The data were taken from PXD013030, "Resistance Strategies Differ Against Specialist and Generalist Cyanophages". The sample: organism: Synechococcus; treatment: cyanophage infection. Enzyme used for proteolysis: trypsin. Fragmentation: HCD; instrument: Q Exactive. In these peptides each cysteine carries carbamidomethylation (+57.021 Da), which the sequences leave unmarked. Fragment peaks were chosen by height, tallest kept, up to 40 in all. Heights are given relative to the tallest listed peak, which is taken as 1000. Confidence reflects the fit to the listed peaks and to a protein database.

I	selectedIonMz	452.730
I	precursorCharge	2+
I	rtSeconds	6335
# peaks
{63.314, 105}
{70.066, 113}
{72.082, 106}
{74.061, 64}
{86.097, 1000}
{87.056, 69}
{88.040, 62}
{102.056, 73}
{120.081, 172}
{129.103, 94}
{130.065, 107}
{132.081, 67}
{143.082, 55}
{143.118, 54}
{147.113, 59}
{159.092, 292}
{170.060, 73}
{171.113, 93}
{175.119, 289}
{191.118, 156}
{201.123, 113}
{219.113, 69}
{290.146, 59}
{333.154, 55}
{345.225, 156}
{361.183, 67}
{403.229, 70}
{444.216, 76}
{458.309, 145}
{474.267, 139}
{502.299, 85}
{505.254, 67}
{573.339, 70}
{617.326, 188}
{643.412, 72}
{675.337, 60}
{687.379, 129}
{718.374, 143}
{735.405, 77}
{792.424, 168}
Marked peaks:
V immonium	72.082
T immonium	74.061
L/I immonium	86.097
D immonium	88.040
W immonium	159.092
y(1)	175.119
y(2)	290.146
y(3)	403.229
precursor-NH3^2	444.216
y(4)	502.299
y(5)	617.326
y(6)	718.374
Matches:
1. WTDVIDR	0.99
Modified residues: none
Calculated mass: 903.4450 Da
Intensity explained: 48%
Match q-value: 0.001
Measured neutral mass: 903.445 Da
Residues the ladder does not order: none